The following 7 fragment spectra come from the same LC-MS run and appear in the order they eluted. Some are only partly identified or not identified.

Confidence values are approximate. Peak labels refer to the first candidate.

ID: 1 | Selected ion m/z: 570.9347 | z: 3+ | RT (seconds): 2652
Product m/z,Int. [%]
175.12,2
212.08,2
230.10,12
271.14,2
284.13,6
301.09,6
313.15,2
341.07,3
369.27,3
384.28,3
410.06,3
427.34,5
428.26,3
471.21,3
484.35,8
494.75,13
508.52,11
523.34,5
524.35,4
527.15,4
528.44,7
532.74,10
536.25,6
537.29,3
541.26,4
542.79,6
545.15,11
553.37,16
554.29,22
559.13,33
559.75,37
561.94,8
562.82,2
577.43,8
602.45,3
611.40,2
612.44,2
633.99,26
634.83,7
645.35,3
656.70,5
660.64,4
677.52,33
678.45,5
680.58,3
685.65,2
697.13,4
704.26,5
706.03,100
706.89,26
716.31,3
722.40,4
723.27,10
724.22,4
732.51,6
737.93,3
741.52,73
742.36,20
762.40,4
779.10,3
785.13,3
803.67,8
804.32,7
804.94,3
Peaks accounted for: 175.12 [y1 +R], 645.35 [y4 +HFW], 716.31 [y5 +A], 484.35 [y7^2+ +NH], 577.43 [y8^2+ +W], 633.99 [y9^2+ +L], 677.52 [y10^2+ +S], 706.03 [y11^2+ +G], 741.52 [y12^2+ +A], 494.75 [y12^3+], 230.10 [b2 +NN(+0.98)], 301.09 [b3 +A], 212.08 [b2-H2O]
Peptide: NN(+0.98)AGSLWNHAHFWR
Certainty: 0.75
Other possibilities: N(+0.98)NAGSLWNHAHFWR - 0.20
The fragments leave the site open.
Protein match: superoxide dismutase (MSD3, A8J3M8)
Residues: 124-137

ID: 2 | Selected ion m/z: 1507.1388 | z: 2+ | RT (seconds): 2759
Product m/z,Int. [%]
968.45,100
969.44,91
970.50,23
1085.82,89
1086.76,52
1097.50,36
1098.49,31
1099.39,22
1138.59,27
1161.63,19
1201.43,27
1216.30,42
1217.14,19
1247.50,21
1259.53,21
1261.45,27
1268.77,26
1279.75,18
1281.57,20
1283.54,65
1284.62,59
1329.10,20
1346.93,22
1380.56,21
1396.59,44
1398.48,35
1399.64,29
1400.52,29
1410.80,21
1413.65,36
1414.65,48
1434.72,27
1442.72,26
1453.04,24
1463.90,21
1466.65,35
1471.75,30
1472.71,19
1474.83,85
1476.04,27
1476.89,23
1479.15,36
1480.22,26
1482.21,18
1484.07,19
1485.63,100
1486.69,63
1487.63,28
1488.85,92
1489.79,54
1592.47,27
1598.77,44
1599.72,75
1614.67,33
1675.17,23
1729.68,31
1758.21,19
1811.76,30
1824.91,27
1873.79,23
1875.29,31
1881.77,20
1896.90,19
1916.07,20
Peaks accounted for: 968.45 [y9], 1097.50 [y10 +E], 1283.54 [y12 +GE], 1398.48 [y13 +D], 1485.63 [y14 +S], 1598.77 [y15 +L], 1811.76 [y17 +NV], 1201.43 [b11], 1414.65 [b13 +NV], 1614.67 [b15 +LS], 1729.68 [b16 +D], 1396.59 [b13-H2O], 1380.56 [y13-H2O or y26-H2O^2+], 1098.49 [y10 13C], 1284.62 [y12 13C], 1399.64 [y13 13C], 1486.69 [y14 13C]
Peptide: SFTVAM(+15.99)SC(+57.02)GN(+0.98)ENVLSDGEEPATC(+57.02)AYSAK isolated at M+1
Certainty: 0.85
Modified residues: oxidation on M6, carbamidomethylation on C8, deamidation on N10 and carbamidomethylation on C23
Share of listed intensity explained: 34%
Protein match: Glucosidase 2 subunit beta (CHLRE_17g725350v5, A0A2K3CQK9)
Residues: 528-555
Order not fixed by the main ion series: S1-E11, N12-V13, G17-E18, P20-K28

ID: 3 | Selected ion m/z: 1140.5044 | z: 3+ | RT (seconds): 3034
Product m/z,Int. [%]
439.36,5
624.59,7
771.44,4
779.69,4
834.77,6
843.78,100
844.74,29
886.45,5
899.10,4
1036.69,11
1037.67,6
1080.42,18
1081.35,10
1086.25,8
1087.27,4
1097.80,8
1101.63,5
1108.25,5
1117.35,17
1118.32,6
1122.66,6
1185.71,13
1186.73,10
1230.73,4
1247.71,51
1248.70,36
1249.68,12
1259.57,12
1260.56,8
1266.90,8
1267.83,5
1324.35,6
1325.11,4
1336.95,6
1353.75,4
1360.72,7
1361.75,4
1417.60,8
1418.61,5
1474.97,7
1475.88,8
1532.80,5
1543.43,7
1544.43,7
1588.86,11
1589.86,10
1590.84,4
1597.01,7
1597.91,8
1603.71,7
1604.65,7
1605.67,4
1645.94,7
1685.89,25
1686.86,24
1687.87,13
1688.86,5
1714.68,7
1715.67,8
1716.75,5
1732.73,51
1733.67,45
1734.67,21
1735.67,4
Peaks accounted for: 1036.69 [y8], 1247.71 [y10 +PN], 1360.72 [y11 +I], 1588.86 [y13 +PM], 1685.89 [y14 +P], 843.78 [y14^2+], 1080.42 [y18^2+], 1266.90 [y21^2+ +EED], 1324.35 [y22^2+ +D], 1597.01 [y26^2+], 771.44 [b6], 886.45 [b7 +D], 1259.57 [b10 +EED], 1417.60 [b12 +GT], 1603.71 [b13 +W], 1732.73 [b14 +E], 1086.25 [b18^2+], 1543.43 [b26^2+], 1230.73 [y10-NH3], 899.10 [y15-H2O^2+], 1714.68 [b14-H2O], 1037.67 [y8 13C], 1248.70 [y10 13C], 1260.56 [b10 13C], 1361.75 [y11 13C], 1418.61 [b12 13C], 1589.86 [y13 13C], 1604.65 [b13 13C], 1686.86 [y14 13C], 1715.67 [b14-H2O 13C], 1733.67 [b14 13C]
Peptide: KPEDWDDEEDGTWEPPMIPNPEYKGEWK isolated at M+2
Certainty: 0.65
Other possibilities: KPEDWDDEEDGTWEPPMIPN(+0.98)PEYKGEWK isolated at M+1 - 0.25
A deamidated peptide is hard to tell from a heavier isotope of the unmodified one.
Protein match: Calreticulin (Q9STD3)
Residues: 253-280

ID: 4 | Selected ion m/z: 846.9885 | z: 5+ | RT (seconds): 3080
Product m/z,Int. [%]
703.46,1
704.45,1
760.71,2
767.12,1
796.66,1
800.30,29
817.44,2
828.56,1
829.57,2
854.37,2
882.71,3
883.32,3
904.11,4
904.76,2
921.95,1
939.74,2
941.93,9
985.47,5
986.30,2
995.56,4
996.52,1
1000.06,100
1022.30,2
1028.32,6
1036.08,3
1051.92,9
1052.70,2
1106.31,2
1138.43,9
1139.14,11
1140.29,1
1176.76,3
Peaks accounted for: 941.93 [y24^3+], 1138.43 [y29^3+], 800.30 [b9-NH3], 995.56 [b20-H2O^2+], 1051.92 [b21-H2O^2+ or y27^3+]
Peptide: SM(+15.99)PGSAGVNPYAQMIEDADGLDKVEHLQDHPNEDLYEK isolated at M+2
Certainty: 0.50

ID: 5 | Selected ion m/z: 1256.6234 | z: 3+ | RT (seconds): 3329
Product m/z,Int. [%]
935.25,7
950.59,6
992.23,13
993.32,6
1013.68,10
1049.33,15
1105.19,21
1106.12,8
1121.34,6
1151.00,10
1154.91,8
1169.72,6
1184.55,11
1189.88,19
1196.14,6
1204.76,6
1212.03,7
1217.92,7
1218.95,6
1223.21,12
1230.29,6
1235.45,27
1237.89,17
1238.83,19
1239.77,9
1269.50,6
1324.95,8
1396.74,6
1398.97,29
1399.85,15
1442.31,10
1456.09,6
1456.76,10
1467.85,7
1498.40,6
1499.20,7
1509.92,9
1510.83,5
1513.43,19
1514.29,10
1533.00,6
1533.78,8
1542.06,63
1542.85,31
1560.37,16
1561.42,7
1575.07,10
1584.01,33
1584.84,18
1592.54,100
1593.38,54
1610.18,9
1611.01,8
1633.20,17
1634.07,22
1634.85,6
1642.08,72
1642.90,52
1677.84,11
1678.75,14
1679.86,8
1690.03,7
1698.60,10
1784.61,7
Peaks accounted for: 1396.74 [y11], 1467.85 [y12 +A], 992.23 [y17^2+], 1105.19 [y19^2+ +II], 1154.91 [y20^2+ +V], 1398.97 [y24^2+], 1513.43 [y26^2+ +ND], 1542.06 [y27^2+ +G], 1592.54 [y28^2+ +T], 1642.08 [y29^2+ +V], 1698.60 [y30^2+ +I], 1189.88 [y32^3+ +GN], 1151.00 [b22^2+]
Peptide: TVGNIVTGNDMQTQVIINC(+57.02)GALAC(+57.02)LHNLLM(+15.99)TNHK isolated at M+1
Certainty: 0.70
Other possibilities: TVGNIVTGNDMQTQVIIN(+0.98)C(+57.02)GALAC(+57.02)LHNLLM(+15.99)TNHK - 0.15
A deamidated peptide is hard to tell from a heavier isotope of the unmodified one.
Protein match: Importin subunit alpha (CHLRE_04g215850v5, A8J9Q1)
Residues: 308-341

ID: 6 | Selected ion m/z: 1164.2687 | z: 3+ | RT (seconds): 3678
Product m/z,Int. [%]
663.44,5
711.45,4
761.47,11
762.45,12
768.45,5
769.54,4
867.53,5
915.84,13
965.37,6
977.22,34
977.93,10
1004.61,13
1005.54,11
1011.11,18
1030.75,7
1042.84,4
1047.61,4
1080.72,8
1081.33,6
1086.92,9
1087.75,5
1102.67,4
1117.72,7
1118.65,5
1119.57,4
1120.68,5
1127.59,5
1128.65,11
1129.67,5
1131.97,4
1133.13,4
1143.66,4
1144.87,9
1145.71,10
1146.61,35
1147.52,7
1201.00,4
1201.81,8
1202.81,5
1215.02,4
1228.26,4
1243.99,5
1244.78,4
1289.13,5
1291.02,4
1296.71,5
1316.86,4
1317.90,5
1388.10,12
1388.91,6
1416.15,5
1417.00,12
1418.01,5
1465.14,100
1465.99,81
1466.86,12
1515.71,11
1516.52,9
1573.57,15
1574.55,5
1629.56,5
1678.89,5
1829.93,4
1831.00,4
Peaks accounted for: 663.44 [y7], 1117.72 [y11], 1829.93 [y17], 915.84 [y17^2+], 1030.75 [y19^2+ +MV], 1144.87 [y21^2+ +EV], 1388.10 [y25^2+], 1465.14 [y27^2+ +PG], 977.22 [y27^3+], 1515.71 [y28^2+ +T], 1629.56 [y30^2+ +LD], 1086.92 [y30^3+], 1128.65 [b20-H2O^2+], 1004.61 [y10 or b18^2+], 1118.65 [y11 13C], 1831.00 [y17 13C]
Peptide: TMLDTPGPYLLEVMVPHIEHVLPMIPGGASFK isolated at M+1
Certainty: 0.90
Modified residues: none
Share of listed intensity explained: 38%
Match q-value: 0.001
Order not fixed by the main ion series: T1-M2, L3-D4, P6-G7, P8-L11, E12-V13, M14-V15, P16-V21, L22-I25, P26-K32

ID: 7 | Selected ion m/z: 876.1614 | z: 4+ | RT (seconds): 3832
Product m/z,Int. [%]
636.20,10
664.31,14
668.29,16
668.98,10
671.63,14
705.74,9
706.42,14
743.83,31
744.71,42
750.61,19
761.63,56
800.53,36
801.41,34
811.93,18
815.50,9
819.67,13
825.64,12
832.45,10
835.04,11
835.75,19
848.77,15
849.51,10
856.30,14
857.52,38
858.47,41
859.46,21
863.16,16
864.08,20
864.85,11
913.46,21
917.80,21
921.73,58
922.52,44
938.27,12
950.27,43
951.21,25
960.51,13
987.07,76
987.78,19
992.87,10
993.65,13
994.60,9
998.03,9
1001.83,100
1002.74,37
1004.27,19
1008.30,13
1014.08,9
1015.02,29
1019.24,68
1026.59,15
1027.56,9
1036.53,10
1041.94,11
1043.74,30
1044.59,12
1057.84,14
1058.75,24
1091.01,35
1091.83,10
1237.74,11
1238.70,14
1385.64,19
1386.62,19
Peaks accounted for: 743.83 [y12^2+], 800.53 [y13^2+ +I], 921.73 [y15^2+ +NQ], 1001.83 [y16^2+ +C(+57.02)], 1237.74 [y20^2+], 913.46 [b7], 1026.59 [b8 +L], 1385.64 [b11 +DDE], 1027.56 [b8 13C], 1386.62 [b11 13C]
Peptide: MVFLMQYLDDELC(+57.02)NQIC(+57.02)GLLINIHM(+15.99)EDR isolated at M+2
Certainty: 0.90
Modified residues: carbamidomethylation on C13, carbamidomethylation on C17 and oxidation on M25
Share of listed intensity explained: 22%
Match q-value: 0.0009
Protein match: ATP-dependent Clp protease proteolytic subunit (clpP, P42380)
Residues: 32-59
Order not fixed by the main ion series: M1-Y7, D9-E11, N14-Q15, C17-R28

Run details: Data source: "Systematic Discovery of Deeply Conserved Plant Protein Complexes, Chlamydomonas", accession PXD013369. Organism(s): Chlamydomonas reinhardtii. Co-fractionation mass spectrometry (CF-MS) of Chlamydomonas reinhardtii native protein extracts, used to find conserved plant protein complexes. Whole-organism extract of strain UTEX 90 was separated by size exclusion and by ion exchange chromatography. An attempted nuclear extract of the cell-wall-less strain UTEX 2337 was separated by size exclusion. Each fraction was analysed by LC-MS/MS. The proteins underwent trypsin digestion. Fragmentation by CID. Fragment masses are of low resolution, good to about 0.5 m/z.